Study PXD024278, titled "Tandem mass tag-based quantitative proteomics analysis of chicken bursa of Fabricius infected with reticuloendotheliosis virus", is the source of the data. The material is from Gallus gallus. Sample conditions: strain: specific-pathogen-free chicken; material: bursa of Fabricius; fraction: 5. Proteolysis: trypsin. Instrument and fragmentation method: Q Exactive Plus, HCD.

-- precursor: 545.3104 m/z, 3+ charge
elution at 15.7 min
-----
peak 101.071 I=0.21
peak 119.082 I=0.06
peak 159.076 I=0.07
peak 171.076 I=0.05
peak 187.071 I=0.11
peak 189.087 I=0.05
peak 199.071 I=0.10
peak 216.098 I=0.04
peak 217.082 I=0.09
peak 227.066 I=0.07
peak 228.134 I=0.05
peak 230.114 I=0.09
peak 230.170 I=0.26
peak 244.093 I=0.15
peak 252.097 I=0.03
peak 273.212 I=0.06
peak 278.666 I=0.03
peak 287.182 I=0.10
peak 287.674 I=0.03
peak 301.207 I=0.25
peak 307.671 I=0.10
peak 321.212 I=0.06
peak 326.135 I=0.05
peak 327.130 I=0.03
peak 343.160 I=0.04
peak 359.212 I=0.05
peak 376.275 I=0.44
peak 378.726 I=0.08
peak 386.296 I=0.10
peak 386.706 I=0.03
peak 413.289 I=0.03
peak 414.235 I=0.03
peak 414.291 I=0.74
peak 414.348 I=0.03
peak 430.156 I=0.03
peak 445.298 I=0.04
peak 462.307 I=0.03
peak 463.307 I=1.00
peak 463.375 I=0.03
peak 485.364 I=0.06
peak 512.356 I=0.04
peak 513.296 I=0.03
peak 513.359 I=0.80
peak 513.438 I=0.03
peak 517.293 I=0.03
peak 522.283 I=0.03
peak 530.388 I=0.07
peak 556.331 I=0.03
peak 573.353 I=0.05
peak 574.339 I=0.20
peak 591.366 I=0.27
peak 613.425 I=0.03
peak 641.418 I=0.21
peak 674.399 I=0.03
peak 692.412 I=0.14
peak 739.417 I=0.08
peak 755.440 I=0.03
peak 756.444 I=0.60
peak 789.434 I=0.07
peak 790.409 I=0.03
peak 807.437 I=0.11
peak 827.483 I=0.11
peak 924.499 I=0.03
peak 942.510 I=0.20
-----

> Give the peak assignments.
376.275  y1 +K(tmt)
463.307  y2 +S
591.366  y3 +Q
692.412  y4 +T
807.437  y5 +D
301.207  b1 +(tmt)-A
414.291  b2 +I
513.359  b3 +V
641.418  b4 +Q
756.444  b5 +D
827.483  b6 +A
942.510  b7 +D
445.298  y2-H2O
573.353  y3-H2O
574.339  y3-NH3
287.182  y3-H2O++
287.674  y3-NH3++
674.399  y4-H2O
789.434  y5-H2O
790.409  y5-NH3
739.417  b5-NH3
924.499  b7-H2O
273.212  a1
386.296  a2
485.364  a3
613.425  a4
159.076  int. DA-CO
187.071  int. DA
189.087  int. DT-CO
199.071  int. DT-H2O
216.098  int. QS
217.082  int. DT
228.134  int. VQ
230.114  int. TQ
244.093  int. QD
343.160  int. VQD
430.156  int. QDAD
101.071  imm Q
230.170  cleaved tag

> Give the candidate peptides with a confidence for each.
1) (tmt)-AIVQDADTQSK(tmt) (99%)

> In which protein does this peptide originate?
Dynactin subunit 2 (DCTN2, Q9PTG6), residues 303 to 313.